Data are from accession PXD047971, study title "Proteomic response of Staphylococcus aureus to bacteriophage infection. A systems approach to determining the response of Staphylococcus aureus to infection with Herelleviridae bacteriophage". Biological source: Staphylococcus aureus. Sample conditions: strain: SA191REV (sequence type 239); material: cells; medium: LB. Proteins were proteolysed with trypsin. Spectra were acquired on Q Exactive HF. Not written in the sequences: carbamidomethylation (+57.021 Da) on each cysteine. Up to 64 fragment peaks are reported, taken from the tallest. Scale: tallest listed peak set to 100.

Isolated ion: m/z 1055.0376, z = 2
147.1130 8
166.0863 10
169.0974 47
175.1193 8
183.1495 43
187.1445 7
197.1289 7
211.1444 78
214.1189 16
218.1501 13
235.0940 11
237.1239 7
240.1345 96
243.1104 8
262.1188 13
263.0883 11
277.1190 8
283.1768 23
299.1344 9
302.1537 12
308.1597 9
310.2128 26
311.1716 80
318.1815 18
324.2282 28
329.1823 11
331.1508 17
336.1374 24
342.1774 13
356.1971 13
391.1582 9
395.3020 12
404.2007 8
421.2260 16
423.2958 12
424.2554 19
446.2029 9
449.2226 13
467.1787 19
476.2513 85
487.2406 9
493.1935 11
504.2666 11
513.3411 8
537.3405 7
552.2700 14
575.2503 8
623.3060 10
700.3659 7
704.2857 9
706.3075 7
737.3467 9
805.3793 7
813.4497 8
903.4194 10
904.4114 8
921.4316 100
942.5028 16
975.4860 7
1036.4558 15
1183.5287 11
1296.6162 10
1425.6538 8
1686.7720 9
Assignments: 147.1130 is y1; 218.1501 is y2; 623.3060 is y5; 737.3467 is y6; 921.4316 is y8; 1036.4558 is y9; 1183.5287 is y10; 1296.6162 is y11; 1425.6538 is y12; 1686.7720 is y14; 211.1444 is b2; 324.2282 is b3; 423.2958 is b4; 537.3405 is b5; 813.4497 is b7; 329.1823 is y3-H2O; 903.4194 is y8-H2O; 904.4114 is y8-NH3; 183.1495 is a2; 395.3020 is a4; 299.1344 is internal PSN; 310.2128 is internal PLV; 391.1582 is internal NFE; 424.2554 is internal PLVN; 446.2029 is internal PSNF; 575.2503 is internal PSNFE; 700.3659 is internal PLVNFE; 704.2857 is internal PSNFEE
Candidate peptides:
  LPLVNFELFDPSNFEEAK: 0.90
PTMs: none; Chemical formula: C99H145N21O30; Precursor error: +6.6 ppm; Cleavages seen: 13 of 17; Measured neutral mass: 2108.061 Da